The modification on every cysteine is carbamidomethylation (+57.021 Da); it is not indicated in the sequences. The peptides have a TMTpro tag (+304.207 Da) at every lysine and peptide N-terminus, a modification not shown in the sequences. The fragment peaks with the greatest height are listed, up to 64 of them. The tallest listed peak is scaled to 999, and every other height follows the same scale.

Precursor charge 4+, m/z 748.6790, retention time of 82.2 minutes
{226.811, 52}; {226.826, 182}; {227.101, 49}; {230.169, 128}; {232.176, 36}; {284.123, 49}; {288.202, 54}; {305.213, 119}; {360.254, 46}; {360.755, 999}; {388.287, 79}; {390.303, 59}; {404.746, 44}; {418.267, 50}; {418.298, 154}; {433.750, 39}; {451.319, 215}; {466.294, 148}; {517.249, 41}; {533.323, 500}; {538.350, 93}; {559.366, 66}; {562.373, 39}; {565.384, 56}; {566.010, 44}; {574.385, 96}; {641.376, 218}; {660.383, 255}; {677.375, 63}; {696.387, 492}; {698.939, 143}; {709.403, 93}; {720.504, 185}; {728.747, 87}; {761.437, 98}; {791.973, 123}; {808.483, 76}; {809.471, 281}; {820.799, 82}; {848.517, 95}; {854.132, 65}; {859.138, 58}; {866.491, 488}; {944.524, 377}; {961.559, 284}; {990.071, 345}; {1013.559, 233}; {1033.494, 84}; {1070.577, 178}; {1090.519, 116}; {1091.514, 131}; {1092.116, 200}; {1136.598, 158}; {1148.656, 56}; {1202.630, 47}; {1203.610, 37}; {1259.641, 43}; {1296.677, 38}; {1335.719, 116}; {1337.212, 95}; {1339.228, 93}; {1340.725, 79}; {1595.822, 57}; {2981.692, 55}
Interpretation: LDYLGFGPELADKEDLRK (99%)
Calculated mass: 2990.6899 Da
Explained intensity: 70%
Backbone bonds with an ion: 13 of 17
Source protein: ABC-type dipeptide/oligopeptide/nickel transport systems (oppA, Q6MLN5)
Location: 260-277
Taxon: Bdellovibrio bacteriovorus
Order not fixed by the main ion series: P8-E9, A11-D12, K13-E14, L16-R17
Peak identities: internal PE (227.101) | internal GPE (284.123) | cleaved tag (305.213) | y3++ (360.755) | a1+ (390.303) | y4++ (418.267) | b1+ (418.298) | y1+ (451.319) | y6+++ (466.294) | b2+ (533.323) | y9+++ (566.010) | y11+++ (641.376) | y12+++ (660.383) | internal DKE (677.375) | b3+ (696.387) | y6++ (698.939) | y13+++ (709.403) | y3+ (720.504) | y8++ (791.973) | b4+ (809.471) | y9++ (848.517) | b5+ (866.491) | y11++ (961.559) | y12++ (990.071) | b6+ (1013.559) | b7+ (1070.577) | y14++ (1092.116) | b15++ (1136.598) | y15++ (1148.656) | b9+ (1296.677) | b12+ (1595.822)

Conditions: Material from Bdellovibrio bacteriovorus HD100 was analysed. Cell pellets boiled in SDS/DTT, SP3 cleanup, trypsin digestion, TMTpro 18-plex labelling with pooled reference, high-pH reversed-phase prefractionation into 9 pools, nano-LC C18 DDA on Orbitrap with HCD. Experimental condition: strain: HD100 and K-12 MG1655; material: cell pellet; genotype: wild type; medium: Ca/HEPES buffer. Digest: trypsin. Source instrument: Orbitrap Fusion Lumos.